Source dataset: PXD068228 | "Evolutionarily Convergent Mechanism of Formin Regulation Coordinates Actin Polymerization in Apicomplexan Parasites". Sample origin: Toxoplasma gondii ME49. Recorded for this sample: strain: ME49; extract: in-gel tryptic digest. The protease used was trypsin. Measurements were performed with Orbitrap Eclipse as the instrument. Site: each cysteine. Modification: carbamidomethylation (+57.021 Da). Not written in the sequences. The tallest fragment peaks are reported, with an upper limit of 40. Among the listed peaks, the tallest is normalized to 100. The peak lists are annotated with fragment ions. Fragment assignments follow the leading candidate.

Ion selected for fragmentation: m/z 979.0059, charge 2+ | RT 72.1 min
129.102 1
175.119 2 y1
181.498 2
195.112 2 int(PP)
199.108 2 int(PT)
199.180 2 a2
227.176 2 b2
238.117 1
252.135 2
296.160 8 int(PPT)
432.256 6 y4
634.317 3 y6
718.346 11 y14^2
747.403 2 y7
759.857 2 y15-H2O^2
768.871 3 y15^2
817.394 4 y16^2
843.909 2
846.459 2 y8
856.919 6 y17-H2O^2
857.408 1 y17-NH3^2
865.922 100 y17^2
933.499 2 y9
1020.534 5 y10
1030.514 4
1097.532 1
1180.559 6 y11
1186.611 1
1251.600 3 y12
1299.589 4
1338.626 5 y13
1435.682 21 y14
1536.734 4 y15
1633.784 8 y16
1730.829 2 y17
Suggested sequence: LLPPTPSACSSVISDSVAR
ID confidence: firm
PTMs: only the fixed ones; Monoisotopic mass: 1955.9986 Da; Matched intensity: 92%; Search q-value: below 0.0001; Source protein: Uncharacterized protein (TGME49_207370, S8GKV7); Protein's organism: Toxoplasma gondii; Neutral mass: 1955.997 Da